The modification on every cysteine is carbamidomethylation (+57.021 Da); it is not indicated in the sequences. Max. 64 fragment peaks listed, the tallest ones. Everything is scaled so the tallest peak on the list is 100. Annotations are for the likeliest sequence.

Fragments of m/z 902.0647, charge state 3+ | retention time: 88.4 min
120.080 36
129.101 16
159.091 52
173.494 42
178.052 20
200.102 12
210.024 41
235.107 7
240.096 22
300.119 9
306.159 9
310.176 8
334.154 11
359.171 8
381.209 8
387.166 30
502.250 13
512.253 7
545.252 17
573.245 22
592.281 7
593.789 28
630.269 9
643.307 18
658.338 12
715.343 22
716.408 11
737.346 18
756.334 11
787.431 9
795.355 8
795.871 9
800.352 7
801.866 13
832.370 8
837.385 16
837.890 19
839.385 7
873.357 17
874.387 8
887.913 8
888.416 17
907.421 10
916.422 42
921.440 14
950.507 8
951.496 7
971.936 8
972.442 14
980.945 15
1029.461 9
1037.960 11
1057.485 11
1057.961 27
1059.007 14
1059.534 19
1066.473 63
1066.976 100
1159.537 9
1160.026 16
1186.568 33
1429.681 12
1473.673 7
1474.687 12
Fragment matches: 502.250 is y4, 1186.568 is y10, 593.789 is y10++, 1473.673 is y13 +GTE, 737.346 is y13++, 801.866 is y14++ +E, 837.385 is y15++ +A, 887.913 is y16++ +T, 916.422 is y17++ +G, 980.945 is y18++ +E, 1037.960 is y19++ +N, 1066.473 is y20++ +G, 240.096 is b2 +(pyro)-QQ, 387.166 is b3 +F, 573.245 is b4 +W, 630.269 is b5 +G, 873.357 is b7 +NE, 129.101 is y1-H2O, 907.421 is y17-H2O++, 971.936 is y18-H2O++, 1029.461 is y19-NH3++, 1057.961 is y20-NH3++, 359.171 is a3, 545.252 is a4, 306.159 is int(FW-CO), 334.154 is int(FW), 120.080 is imm. F, 159.091 is imm. W, 837.890 is y15++ iso1, 888.416 is y16++ iso1, 972.442 is y18-H2O++ iso1, 1066.976 is y20++ iso1, 1474.687 is y13 iso1
Proposed peptide: (pyro)-QQFWGNEGTAEGTEPSQSERPEEK (confidence 0.99)
Chemical formula: C114H166N32O45
Error: +1.4 ppm
Matched intensity: 65%
Backbone bonds with an ion: 12 of 23
Protein's organism: Mus musculus
Neutral mass: 2703.172 Da

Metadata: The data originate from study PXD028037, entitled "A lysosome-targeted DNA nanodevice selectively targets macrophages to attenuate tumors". The analysed material came from Mus musculus. Digest: trypsin. Instrument = Orbitrap Fusion Lumos; fragmentation = HCD.